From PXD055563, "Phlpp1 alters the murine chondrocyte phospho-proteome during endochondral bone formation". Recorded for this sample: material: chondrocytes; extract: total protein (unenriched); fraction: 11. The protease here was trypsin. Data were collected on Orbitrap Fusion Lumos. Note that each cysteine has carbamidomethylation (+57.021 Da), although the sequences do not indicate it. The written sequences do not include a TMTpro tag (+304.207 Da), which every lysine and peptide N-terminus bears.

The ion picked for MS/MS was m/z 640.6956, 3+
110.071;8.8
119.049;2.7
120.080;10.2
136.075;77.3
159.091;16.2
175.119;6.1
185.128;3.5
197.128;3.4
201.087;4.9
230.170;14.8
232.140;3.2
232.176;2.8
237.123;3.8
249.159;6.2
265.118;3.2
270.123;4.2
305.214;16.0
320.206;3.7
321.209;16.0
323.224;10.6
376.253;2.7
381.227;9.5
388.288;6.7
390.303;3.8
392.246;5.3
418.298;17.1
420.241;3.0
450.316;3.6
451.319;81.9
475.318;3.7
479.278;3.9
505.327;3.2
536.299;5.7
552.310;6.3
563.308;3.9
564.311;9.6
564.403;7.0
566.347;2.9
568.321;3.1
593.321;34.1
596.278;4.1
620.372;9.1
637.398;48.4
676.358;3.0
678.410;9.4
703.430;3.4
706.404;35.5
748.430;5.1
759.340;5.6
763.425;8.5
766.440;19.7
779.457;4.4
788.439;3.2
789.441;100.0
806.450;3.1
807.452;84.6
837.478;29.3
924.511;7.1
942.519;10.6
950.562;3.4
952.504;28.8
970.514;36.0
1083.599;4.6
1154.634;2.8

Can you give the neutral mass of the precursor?
Take the m/z, subtract 1.00728, multiply what remains by 3, and you get 1919.065 Da.

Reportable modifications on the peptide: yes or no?
No.

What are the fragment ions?
immonium Y (136.075), immonium W (159.091), internal-IA (185.128), internal-AE (201.087), internal-TY-CO (237.123), internal-TY (265.118), intact tag (305.214), b1 (392.246), y1 (451.319), b2 (479.278), b3 (536.299), b4 (593.321), y2-NH3 (620.372), y2 (637.398), a5 (678.410), b5 (706.404), y3-H2O (748.430), y3 (766.440), a6 (779.457), b6-H2O (789.441), b6 (807.452), y4 (837.478), a7 (942.519), y5 (950.562), b7-H2O (952.504), b7 (970.514), b8 (1083.599), b9 (1154.634)

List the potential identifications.
SSGGLTYIAEWK
Certainty: 99%
Also possible: nothing close

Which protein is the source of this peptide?
Mannosyl-oligosaccharide 1,2-alpha-mannosidase IA (Man1a1, P45700), residues 454 to 465 (not unique: other genes encoding it, 1).

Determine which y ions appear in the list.
y1, y2, y3, y4 and y5.

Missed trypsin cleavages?
Zero missed sites.

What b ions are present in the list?
b1, b2, b3, b4, b5, b6, b7, b8 and b9.